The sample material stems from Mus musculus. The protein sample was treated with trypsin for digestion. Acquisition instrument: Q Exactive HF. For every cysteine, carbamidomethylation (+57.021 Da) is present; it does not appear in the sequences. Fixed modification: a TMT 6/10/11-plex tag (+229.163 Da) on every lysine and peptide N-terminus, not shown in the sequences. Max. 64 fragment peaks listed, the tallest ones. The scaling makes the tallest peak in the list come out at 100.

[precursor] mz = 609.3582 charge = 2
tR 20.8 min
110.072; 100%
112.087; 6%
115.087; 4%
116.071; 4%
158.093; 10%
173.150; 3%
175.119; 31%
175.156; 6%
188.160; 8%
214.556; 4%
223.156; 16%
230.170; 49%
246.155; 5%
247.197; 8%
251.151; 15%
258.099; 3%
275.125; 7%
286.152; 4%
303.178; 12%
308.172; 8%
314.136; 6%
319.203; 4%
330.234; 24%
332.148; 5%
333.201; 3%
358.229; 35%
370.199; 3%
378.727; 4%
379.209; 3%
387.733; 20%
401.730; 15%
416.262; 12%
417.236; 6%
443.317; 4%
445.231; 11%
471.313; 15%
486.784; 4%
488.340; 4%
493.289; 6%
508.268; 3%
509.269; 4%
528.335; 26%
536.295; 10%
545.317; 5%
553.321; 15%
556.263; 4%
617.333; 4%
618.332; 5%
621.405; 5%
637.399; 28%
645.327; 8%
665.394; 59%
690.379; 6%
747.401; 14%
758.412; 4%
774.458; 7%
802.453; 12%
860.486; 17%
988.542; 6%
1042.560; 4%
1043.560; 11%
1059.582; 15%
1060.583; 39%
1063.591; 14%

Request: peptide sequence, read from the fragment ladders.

With m/z 609.3582 and charge 2+, the precursor has a neutral mass of 1216.702 Da.

For the y series, read from the C-terminus and start from water plus a proton (19.018):
y1 175.119: +156.101 = R
y2 246.155: +71.036 = A
y3 303.178: +57.023 = G
y4 416.262: +113.084 = L/I
y5 553.321: +137.059 = H
y6 690.379: +137.058 = H
y7 747.401: +57.022 = G
y8 860.486: +113.085 = L/I
Step from the final y ion to the whole peptide (MH+): 357.22 = Q with the terminal +229.16

The b-ion series, read from the N-terminus, with a start of 1.007 (one proton):
b1 358.229: +357.222 = Q with the terminal +229.16
b2 471.313: +113.084 = L/I
b3 528.335: +57.022 = G
b4 665.394: +137.059 = H
b5 802.453: +137.059 = H

Matched peptide: QLGHHIGAR. Calculated mass: 1216.699 Da. These steps cannot tell L from I.

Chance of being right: 99%
Ions assigned: 110.072 (imm(H)) | 112.087 (imm(R-17)) | 158.093 (y1-17) | 175.119 (y1) | 223.156 (internal HI-28) | 230.170 (whole tag) | 246.155 (y2) | 251.151 (internal HI) | 275.125 (internal HH) | 286.152 (y3-17) | 303.178 (y3) | 308.172 (internal LGH) | 330.234 (a1) | 332.148 (internal GHH) | 333.201 (b4^2+) | 358.229 (b1) | 379.209 (internal HIGA) | 401.730 (b5^2+) | 416.262 (y4) | 443.317 (a2) | 445.231 (internal LGHH) | 471.313 (b2) | 486.784 (b7^2+) | 528.335 (b3) | 536.295 (y5-17) | 553.321 (y5) | 637.399 (a4) | 665.394 (b4) | 690.379 (y6) | 747.401 (y7) | 774.458 (a5) | 802.453 (b5) | 860.486 (y8)